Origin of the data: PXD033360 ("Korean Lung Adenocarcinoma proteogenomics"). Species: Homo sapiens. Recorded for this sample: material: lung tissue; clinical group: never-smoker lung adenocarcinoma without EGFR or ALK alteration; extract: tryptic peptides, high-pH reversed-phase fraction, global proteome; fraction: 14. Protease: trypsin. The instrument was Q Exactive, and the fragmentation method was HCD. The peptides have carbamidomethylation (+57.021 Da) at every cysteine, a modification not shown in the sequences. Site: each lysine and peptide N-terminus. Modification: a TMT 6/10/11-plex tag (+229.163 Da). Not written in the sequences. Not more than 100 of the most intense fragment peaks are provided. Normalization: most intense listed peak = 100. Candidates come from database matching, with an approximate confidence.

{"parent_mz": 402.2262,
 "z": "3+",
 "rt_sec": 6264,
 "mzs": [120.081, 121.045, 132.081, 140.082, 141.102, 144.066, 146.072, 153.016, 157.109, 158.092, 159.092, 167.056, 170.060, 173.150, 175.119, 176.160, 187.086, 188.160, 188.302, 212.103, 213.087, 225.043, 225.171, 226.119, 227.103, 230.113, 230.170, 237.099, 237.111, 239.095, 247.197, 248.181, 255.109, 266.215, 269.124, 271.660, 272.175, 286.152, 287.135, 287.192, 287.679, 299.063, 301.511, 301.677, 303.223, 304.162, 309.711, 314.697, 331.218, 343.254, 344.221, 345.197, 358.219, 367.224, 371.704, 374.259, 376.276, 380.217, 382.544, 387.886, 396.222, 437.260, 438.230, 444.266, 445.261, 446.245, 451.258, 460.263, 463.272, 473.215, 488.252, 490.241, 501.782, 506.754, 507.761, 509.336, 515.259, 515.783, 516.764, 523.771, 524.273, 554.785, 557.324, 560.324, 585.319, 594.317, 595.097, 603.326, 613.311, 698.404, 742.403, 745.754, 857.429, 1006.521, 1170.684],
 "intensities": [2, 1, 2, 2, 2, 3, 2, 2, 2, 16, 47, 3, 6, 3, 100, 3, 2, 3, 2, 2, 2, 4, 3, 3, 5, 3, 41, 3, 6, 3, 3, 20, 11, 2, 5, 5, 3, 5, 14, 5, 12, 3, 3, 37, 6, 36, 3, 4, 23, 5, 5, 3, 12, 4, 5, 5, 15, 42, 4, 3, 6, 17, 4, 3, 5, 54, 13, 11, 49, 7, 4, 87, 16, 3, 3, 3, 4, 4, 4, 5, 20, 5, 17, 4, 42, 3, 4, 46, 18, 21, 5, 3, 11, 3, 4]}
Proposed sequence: TDRLWER
P(correct): 0.99
Calculated monoisotopic mass: 1203.6563 Da | Precursor error: +0.4 ppm | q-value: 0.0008 | Protein's organism: Homo sapiens | Residues the ladder does not order: none
Assigned peaks: 157.11 [y1-18], 158.09 [y1-17], 159.09 [Imm-W], 175.12 [y1], 230.17 [tag ion], 237.11 [y3-17^2], 286.15 [y2-18], 287.14 [y2-17], 301.68 [b3^2], 303.22 [a1], 304.16 [y2], 331.22 [b1], 358.22 [b4^2], 371.70 [y5-17^2], 380.22 [y5^2], 396.22 [parent-18^3], 446.25 [b2], 451.26 [b5^2], 473.22 [y3-17], 490.24 [y3], 515.78 [b6^2], 585.32 [b3-17], 603.33 [y4], 698.40 [b4-17], 742.40 [y5-17], 857.43 [y6-17]